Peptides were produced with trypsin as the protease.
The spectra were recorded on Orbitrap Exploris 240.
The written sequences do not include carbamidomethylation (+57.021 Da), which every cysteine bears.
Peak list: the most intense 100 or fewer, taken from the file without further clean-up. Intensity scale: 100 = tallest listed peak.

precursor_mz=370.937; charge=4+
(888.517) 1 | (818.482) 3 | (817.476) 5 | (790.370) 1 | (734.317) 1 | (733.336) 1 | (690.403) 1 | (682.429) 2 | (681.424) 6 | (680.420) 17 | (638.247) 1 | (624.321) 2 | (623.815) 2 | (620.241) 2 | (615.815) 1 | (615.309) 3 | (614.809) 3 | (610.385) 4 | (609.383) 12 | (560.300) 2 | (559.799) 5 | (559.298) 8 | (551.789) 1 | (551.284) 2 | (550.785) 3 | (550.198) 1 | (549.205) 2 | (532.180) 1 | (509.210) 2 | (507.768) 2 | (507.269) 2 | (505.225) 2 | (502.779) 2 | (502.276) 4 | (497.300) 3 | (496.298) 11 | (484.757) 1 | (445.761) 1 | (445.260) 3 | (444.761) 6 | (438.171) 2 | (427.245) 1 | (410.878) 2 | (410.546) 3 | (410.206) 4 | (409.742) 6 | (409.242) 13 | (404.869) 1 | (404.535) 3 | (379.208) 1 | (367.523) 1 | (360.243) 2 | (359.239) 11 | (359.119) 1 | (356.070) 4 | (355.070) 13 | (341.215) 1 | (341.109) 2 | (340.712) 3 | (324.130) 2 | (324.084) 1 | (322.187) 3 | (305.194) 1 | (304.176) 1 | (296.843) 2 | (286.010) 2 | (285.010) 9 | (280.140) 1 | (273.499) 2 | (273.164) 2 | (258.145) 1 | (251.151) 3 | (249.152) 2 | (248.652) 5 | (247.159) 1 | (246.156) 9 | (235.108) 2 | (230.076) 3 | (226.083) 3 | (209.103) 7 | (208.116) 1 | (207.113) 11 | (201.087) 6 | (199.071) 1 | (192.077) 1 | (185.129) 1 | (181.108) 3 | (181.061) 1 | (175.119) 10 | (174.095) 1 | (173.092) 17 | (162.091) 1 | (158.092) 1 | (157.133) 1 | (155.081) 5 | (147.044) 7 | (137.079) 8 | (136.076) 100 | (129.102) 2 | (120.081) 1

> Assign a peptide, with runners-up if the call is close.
{"YAENDAHALHLAR": "very strong, 99%"}

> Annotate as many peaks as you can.
136.076 = imm(Y) | 137.079 = imm(Y) iso1 | 157.133 = internal-AL-CO | 158.092 = y1-NH3 | 173.092 = internal-AE-CO | 174.095 = internal-AE-CO iso1 | 175.119 = y1 | 181.108 = internal-AH-CO | 185.129 = internal-AL | 201.087 = internal-AE | 207.113 = a2 | 208.116 = a2 iso1 | 209.103 = internal-AH | 230.076 = internal-ND | 235.108 = b2 | 246.156 = y2 | 247.159 = y2 iso1 | 248.652 = y4²⁺ | 249.152 = y4²⁺ iso1 | 251.151 = internal-LH | 273.164 = y7³⁺ | 273.499 = y7³⁺ iso1 | 280.140 = internal-AHA | 296.843 = y8³⁺ | 305.194 = y5²⁺ | 322.187 = internal-HAL | 324.130 = internal-DAH | 340.712 = y6²⁺ | 341.109 = internal-END-H2O | 341.215 = y6²⁺ iso1 | 359.119 = internal-END | 359.239 = y3 | 360.243 = y3 iso1 | 409.242 = y7²⁺ | 409.742 = y7²⁺ iso1 | 438.171 = internal-NDAH | 444.761 = y8²⁺ | 445.260 = y8²⁺ iso1 | 445.761 = y8²⁺ iso2 | 496.298 = y4 | 497.300 = y4 iso1 | 502.276 = y9²⁺ | 502.779 = y9²⁺ iso1 | 550.785 = y10-NH3²⁺ | 551.284 = y10-NH3²⁺ iso1 | 551.789 = y10-NH3²⁺ iso2 | 559.298 = y10²⁺ | 559.799 = y10²⁺ iso1 | 560.300 = y10²⁺ iso2 | 609.383 = y5 | 610.385 = y5 iso1 | 614.809 = y11-H2O²⁺ | 615.309 = y11-H2O²⁺ iso1 | 615.815 = y11-H2O²⁺ iso2 | 623.815 = y11²⁺ | 624.321 = y11²⁺ iso1 | 680.420 = y6 | 681.424 = y6 iso1 | 682.429 = y6 iso2 | 817.476 = y7 | 818.482 = y7 iso1 | 888.517 = y8

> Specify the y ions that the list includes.
y1, y2, y3, y4, y5, y6, y7, y8, y9, y10 and y11.